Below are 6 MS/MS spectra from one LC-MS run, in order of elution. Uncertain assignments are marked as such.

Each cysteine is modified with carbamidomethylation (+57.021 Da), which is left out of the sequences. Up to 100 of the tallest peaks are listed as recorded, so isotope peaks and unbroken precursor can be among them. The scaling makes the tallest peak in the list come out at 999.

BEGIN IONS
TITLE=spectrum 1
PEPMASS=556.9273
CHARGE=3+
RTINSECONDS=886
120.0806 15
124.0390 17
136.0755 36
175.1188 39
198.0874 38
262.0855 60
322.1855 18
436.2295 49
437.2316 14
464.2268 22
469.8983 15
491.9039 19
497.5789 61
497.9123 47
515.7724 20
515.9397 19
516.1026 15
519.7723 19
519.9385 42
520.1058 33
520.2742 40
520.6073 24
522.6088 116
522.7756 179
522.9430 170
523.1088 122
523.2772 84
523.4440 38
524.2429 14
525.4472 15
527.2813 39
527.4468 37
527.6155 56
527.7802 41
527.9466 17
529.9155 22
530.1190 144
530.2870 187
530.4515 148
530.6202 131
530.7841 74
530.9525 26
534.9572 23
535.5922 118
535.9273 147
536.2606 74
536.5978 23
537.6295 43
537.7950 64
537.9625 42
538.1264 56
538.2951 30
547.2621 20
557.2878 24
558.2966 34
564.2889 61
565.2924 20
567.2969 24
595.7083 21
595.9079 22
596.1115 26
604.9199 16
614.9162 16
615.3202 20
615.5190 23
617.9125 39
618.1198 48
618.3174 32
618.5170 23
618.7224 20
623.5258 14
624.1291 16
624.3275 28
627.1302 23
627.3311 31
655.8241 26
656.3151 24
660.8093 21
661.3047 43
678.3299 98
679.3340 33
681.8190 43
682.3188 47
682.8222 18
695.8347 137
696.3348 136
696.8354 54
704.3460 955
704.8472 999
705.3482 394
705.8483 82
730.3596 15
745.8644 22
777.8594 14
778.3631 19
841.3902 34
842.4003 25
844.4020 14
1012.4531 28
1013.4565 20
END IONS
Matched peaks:
175.1188,y1 +R
322.1855,y2 +F
436.2295,y3 +N
564.2889,y4 +Q
678.3299,y5 +N
841.3902,y6 +Y
1012.4531,y8 +GN
655.8241,y10^2 +NR[Dimethyl]
704.3460,y11^2 +P
469.8983,y11^3
777.8594,y12^2 +M[Oxidation]
262.0855,b3 +GGM[Oxidation]
547.2621,y4-NH3
661.3047,y5-NH3
695.8347,y11-NH3^2
745.8644,y12-CH4SO^2
198.0874,b3-CH4SO
535.5922,p-CH4SO^3
567.2969,internal PNR[Dimethyl]GN
730.3596,internal PNR[Dimethyl]GNY
120.0806,imm F
136.0755,imm Y
437.2316,y3 M+1
535.9273,p-CH4SO^3 M+1
536.2606,p-CH4SO^3 M+2
536.5978,p-CH4SO^3 M+3
565.2924,y4 M+1
679.3340,y5 M+1
696.3348,y11-NH3^2 M+1
696.8354,y11-NH3^2 M+2
704.8472,y11^2 M+1
705.3482,y11^2 M+2
705.8483,y11^2 M+3
778.3631,y12^2 M+1
842.4003,y6 M+1
1013.4565,y8 M+1
Possible identities:
#1 GGM[Oxidation]PNR[Dimethyl]GNYNQNFR: 0.85
Order taken from the database: N5-R6, G7-N8

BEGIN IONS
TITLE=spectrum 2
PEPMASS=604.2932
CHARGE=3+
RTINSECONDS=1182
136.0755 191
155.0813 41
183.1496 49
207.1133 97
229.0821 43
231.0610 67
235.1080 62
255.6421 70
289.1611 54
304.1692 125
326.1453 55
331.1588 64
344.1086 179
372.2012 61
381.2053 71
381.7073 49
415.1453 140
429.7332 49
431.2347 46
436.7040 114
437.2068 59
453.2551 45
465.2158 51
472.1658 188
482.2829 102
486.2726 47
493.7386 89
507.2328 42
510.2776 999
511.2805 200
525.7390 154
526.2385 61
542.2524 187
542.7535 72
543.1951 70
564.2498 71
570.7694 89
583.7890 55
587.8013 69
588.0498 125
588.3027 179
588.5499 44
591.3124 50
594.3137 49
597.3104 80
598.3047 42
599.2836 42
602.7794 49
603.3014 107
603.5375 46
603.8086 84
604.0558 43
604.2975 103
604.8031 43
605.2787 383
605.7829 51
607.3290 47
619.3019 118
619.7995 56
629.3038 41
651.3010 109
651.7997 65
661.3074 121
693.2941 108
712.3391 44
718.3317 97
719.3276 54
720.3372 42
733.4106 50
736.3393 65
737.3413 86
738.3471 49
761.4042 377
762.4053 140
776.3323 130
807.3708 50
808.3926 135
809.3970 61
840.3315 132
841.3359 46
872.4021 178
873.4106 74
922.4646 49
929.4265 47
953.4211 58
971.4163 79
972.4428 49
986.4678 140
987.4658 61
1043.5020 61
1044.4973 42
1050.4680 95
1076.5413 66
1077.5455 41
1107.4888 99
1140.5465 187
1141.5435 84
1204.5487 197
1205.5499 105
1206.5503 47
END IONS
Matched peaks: no ion series assigned
Possible identities: unassigned

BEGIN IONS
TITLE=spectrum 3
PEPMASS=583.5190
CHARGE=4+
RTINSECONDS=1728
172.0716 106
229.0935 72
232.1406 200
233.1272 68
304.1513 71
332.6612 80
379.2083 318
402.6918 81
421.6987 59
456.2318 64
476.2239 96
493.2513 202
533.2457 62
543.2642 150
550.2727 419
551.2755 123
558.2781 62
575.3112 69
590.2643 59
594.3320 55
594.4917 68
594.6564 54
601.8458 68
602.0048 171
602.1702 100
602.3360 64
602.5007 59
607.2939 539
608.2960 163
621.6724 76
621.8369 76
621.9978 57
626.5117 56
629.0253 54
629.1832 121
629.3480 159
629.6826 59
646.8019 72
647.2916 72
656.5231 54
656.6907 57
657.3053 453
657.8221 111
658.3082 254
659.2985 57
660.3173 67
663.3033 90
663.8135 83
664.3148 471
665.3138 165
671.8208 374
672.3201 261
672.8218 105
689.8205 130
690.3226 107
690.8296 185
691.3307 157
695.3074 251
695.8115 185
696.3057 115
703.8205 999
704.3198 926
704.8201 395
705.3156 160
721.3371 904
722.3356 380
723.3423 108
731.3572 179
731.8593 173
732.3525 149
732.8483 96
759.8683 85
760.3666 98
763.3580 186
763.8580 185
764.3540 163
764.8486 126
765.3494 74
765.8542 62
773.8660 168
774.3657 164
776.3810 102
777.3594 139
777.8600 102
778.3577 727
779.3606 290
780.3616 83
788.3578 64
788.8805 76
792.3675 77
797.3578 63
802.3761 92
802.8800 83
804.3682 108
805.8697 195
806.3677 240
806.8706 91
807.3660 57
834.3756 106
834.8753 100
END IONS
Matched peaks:
232.1406,y2 +GR
379.2083,y3 +F
493.2513,y4 +N
550.2727,y5 +G
607.2939,y6 +G
304.1513,y6^2
664.3148,y7 +G
332.6612,y7^2
721.3371,y8 +G
778.3577,y9 +G
690.8296,y15^2
543.2642,b7
657.3053,b8 +N
804.3682,b9 +F
402.6918,b9^2
646.8019,b14^2
703.8205,b15^2 +N
777.3594,b16^2 +F
805.8697,b17^2 +G
834.3756,b18^2 +G
476.2239,y4-NH3
533.2457,y5-NH3
590.2643,y6-NH3
647.2916,y7-NH3
695.3074,b15-NH3^2
797.3578,b17-NH3^2
776.3810,a9
172.0716,internal GN
229.0935,internal GGN
551.2755,y5 M+1
608.2960,y6 M+1
658.3082,b8 M+1
665.3138,y7 M+1
691.3307,y15^2 M+1
695.8115,b15-NH3^2 M+1
704.3198,b15^2 M+1
704.8201,b15^2 M+2
705.3156,b15^2 M+3
722.3356,y8 M+1
723.3423,y8 M+2
777.8600,b16^2 M+1
779.3606,y9 M+1
780.3616,y9 M+2
806.3677,b17^2 M+1
806.8706,b17^2 M+2
807.3660,b17^2 M+3
834.8753,b18^2 M+1
Possible identities:
#1 GR[Methyl]GGGSGNFM[Oxidation]GR[Methyl]GGNFGGGGGNFGR: 0.80

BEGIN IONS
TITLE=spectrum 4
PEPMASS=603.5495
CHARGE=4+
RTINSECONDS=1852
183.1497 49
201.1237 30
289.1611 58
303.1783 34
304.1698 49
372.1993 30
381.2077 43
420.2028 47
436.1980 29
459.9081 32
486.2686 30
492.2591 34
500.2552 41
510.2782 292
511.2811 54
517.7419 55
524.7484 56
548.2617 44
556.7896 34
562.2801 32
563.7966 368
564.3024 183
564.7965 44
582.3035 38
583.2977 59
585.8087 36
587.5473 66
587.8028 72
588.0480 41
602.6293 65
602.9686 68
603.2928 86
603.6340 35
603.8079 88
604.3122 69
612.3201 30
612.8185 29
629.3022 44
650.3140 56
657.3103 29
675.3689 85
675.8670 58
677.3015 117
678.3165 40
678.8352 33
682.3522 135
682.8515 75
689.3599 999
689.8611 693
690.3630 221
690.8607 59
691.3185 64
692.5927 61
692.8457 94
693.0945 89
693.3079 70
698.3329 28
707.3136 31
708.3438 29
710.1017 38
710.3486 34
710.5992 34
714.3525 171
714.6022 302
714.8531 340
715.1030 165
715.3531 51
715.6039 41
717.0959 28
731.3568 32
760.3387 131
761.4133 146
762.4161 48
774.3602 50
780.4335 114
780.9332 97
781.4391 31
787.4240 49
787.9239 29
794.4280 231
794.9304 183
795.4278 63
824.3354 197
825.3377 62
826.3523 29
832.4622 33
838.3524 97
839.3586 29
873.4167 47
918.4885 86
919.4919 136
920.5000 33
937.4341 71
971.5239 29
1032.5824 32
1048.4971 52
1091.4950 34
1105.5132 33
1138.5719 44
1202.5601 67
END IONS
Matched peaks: no ion series assigned
Possible identities: unidentified

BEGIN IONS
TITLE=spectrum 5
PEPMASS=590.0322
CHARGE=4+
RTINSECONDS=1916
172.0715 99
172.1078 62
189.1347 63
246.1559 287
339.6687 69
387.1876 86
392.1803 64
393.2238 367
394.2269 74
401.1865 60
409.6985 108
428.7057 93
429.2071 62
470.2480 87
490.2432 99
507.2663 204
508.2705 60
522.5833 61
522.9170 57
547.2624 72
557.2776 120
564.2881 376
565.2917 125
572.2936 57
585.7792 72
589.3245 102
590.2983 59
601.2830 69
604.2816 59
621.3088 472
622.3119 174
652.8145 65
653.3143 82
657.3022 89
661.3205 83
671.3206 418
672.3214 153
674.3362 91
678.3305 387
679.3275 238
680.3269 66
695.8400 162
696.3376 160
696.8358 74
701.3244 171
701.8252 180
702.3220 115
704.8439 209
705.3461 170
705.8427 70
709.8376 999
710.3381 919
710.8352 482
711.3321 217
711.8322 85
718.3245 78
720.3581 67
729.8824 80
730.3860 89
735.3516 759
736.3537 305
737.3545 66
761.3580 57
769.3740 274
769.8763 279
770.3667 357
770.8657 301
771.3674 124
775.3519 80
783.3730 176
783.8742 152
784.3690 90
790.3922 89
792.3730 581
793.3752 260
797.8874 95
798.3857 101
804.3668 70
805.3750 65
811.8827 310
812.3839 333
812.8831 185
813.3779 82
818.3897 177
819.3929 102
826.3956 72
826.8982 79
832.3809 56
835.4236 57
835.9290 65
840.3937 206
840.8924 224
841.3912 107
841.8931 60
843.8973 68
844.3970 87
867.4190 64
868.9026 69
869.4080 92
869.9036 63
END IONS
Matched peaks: no ion series assigned
Possible identities: no confident match

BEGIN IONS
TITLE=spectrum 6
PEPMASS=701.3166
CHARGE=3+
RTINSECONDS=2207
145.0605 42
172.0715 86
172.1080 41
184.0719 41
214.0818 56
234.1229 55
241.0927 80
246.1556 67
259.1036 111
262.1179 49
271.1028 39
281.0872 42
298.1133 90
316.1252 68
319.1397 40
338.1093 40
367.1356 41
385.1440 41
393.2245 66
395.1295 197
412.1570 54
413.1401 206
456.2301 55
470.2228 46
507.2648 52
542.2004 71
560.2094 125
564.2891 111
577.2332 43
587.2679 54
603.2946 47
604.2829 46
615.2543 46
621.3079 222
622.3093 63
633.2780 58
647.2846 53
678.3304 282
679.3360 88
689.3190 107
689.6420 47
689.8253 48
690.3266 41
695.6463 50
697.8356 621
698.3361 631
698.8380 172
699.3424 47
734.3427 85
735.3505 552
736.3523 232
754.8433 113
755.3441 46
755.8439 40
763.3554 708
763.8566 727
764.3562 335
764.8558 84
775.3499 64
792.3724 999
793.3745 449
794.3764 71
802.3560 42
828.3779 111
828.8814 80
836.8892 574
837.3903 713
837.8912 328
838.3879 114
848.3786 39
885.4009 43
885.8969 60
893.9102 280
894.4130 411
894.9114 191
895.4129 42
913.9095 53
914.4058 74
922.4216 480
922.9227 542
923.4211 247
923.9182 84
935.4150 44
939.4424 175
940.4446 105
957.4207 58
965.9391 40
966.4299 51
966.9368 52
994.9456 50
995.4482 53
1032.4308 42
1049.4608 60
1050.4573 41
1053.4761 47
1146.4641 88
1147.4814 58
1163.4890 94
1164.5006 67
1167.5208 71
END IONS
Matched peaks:
246.1556,y2 +GR[Methyl]
393.2245,y3 +F
507.2648,y4 +N
564.2891,y5 +G
621.3079,y6 +G
678.3304,y7 +G
735.3505,y8 +G
792.3724,y9 +G
939.4424,y10 +F
470.2228,y10^2
1053.4761,y11 +N
1167.5208,y13 +GG
697.8356,y15^2 +GR[Methyl]
763.3554,y16^2 +M
836.8892,y17^2 +F
893.9102,y18^2 +N
922.4216,y19^2 +G
965.9391,y20^2 +S
172.0715,b3 +GGG
259.1036,b4 +S
316.1252,b5 +G
577.2332,b7 +NF
935.4150,b10 +MGR[Methyl]
1049.4608,b12 +GG
1163.4890,b13 +N
172.1080,y1-NH3
604.2829,y6-NH3
775.3499,y9-NH3
689.3190,y15-NH3^2
754.8433,y16-NH3^2
828.3779,y17-NH3^2
885.4009,y18-NH3^2
913.9095,y19-NH3^2
241.0927,b4-H2O
298.1133,b5-H2O
412.1570,b6-H2O
413.1401,b6-NH3
560.2094,b7-NH3
1032.4308,b12-NH3
1146.4641,b13-NH3
695.6463,p-NH3^3
145.0605,internal GS
234.1229,internal NF-CO
262.1179,internal NF
319.1397,internal GNF
622.3093,y6 M+1
679.3360,y7 M+1
689.8253,y15-NH3^2 M+1
690.3266,y15-NH3^2 M+2
698.3361,y15^2 M+1
698.8380,y15^2 M+2
699.3424,y15^2 M+3
736.3523,y8 M+1
755.3441,y16-NH3^2 M+1
755.8439,y16-NH3^2 M+2
763.8566,y16^2 M+1
764.3562,y16^2 M+2
764.8558,y16^2 M+3
793.3745,y9 M+1
794.3764,y9 M+2
828.8814,y17-NH3^2 M+1
837.3903,y17^2 M+1
837.8912,y17^2 M+2
838.3879,y17^2 M+3
885.8969,y18-NH3^2 M+1
894.4130,y18^2 M+1
894.9114,y18^2 M+2
895.4129,y18^2 M+3
914.4058,y19-NH3^2 M+1
922.9227,y19^2 M+1
923.4211,y19^2 M+2
923.9182,y19^2 M+3
940.4446,y10 M+1
1050.4573,b12 M+1
1164.5006,b13 M+1
Possible identities:
#1 GGGSGNFMGR[Methyl]GGNFGGGGGNFGR[Methyl]: 0.90
Order taken from the database: G9-R10, G22-R23

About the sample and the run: Taxonomy: Homo sapiens. The enzyme used for digestion was trypsin. MS/MS fragmentation: HCD.